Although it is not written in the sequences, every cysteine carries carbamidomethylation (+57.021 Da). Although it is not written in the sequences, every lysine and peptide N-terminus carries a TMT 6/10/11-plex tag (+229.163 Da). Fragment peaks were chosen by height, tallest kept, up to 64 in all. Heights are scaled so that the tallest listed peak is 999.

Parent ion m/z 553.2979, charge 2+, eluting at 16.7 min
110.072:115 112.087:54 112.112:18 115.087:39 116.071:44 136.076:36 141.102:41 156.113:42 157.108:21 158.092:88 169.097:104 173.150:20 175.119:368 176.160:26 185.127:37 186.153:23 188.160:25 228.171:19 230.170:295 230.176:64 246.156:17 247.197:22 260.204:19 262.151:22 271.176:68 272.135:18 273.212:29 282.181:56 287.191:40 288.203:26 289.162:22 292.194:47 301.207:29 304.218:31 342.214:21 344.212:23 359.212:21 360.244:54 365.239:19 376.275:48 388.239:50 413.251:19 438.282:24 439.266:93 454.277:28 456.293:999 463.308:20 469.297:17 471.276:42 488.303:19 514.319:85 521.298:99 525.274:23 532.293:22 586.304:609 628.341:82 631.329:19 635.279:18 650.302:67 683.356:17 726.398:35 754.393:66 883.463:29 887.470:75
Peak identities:
- y1 +R, 175.119
- y2 +L, 288.203
- y4 +PA, 456.293
- b1 +G, 287.191
- b2 +T, 388.239
- b4 +M[Oxidation]D, 650.302
- y1-H2O, 157.108
- y1-NH3, 158.092
- y2-NH3, 271.176
- y3-NH3, 342.214
- y4-H2O, 438.282
- y4-NH3, 439.266
- b3-CH4SO, 471.276
- b4-CH4SO, 586.304
- b5-CH4SO, 683.356
- b6-CH4SO, 754.393
- a2, 360.244
- prec-CH4SO(2+), 521.298
- PA-CO internal, 141.102
- PA internal, 169.097
- AL internal, 185.127
- PAL internal, 282.181
- imm R-NH3, 112.087
- cleaved tag, 230.170
Suggested sequence: GTM[Oxidation]DPALR
Est. probability: 0.99
Other possibilities: none found
Mods: oxidation on M3
Molecular formula: C43[13C]4H81N12[15N]O15S
Precursor mass error: +1.1 ppm
Matched intensity: 72%
Bonds covered: 5 of 7
Order not fixed by the main ion series: M3-D4, P5-A6

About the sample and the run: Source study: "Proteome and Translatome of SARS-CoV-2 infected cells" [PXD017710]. Taxonomy: Homo sapiens. Peptides were produced with trypsin as the protease. Instrument: Q Exactive HF; fragmentation: HCD.